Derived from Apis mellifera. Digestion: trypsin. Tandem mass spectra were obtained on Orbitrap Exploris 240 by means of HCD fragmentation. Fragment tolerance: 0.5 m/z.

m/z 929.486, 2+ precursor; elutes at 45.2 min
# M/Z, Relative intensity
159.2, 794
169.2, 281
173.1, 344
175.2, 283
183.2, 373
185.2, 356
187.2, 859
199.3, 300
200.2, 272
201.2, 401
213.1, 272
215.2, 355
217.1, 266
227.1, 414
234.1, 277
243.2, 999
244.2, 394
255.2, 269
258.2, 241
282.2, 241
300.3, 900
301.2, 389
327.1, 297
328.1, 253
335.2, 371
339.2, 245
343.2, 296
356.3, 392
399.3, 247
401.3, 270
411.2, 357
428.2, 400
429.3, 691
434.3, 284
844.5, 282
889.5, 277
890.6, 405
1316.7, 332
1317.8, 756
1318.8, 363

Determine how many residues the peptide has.
It contains 17 residues.

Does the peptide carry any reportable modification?
The answer is no.

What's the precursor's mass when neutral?
Subtract 1.00728 from the m/z and multiply the result by 2: 1856.957 Da.

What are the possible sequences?
SVLELPNDTPMNIVTSK
Conf.: high
Other possibilities: n/a

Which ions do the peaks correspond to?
{"a2": 159.2, "b2-H2O": 169.2, "b2": 187.2, "y2-NH3": 217.1, "y2": 234.1, "b3-H2O": 282.2, "b3": 300.3, "y3": 335.2, "a4": 401.3, "b4-H2O": 411.2, "b4": 429.3, "y4": 434.3, "y8": 889.5, "y12": 1316.7}

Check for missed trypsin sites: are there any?
No missed sites.

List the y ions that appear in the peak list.
y2, y3, y4, y8 and y12.